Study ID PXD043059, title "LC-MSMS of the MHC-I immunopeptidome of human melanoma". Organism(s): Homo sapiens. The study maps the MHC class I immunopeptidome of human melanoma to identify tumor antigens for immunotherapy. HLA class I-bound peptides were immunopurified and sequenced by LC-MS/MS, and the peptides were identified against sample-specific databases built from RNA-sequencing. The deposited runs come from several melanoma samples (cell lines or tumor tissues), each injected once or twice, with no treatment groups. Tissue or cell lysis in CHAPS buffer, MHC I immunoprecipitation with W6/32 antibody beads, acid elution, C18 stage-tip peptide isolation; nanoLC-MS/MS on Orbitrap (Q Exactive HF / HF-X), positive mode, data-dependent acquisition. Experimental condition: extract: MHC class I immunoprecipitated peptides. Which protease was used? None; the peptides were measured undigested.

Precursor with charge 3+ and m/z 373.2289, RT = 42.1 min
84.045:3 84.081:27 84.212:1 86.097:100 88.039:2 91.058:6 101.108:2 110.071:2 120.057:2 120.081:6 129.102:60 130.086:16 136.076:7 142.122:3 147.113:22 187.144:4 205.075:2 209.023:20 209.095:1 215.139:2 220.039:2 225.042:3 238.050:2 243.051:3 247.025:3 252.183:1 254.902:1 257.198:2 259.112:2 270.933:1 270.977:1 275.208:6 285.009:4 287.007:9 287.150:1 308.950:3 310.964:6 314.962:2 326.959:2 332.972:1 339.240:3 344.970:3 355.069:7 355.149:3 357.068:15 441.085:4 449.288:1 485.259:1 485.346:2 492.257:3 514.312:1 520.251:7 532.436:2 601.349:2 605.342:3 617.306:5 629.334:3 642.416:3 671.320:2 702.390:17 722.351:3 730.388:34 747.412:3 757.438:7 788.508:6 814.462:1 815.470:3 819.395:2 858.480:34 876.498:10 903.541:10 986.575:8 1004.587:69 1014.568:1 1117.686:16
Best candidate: ITDRFPLKK, probability 99%
Mods: none; Molecular formula: C52H88N14O13; Mass error: -0.6 ppm; Bond coverage: 7 of 8; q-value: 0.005; Source protein: Rho guanine nucleotide exchange factor 12 (ARHGEF12, Q9NZN5); Measured neutral mass: 1116.665 Da; Residues the ladder does not order: R4-F5
Ions assigned:
* 86.097 = L/I immonium
* 1004.587 = y8
* 129.102 = y1-H2O
* 730.388 = b6
* 84.081 = K-NH3 immonium
* 147.113 = y1
* 702.390 = a6
* 130.086 = y1-NH3
* 903.541 = y7
* 986.575 = y8-H2O
* 520.251 = int. TDRF
* 788.508 = y6
* 275.208 = y2
* 120.081 = F immonium
* 187.144 = a2
* 339.240 = int. PLK
* 257.198 = y2-H2O
* 101.108 = K immonium
* 215.139 = b2
* 88.039 = D immonium
* 485.346 = y4
* 514.312 = int. RFPL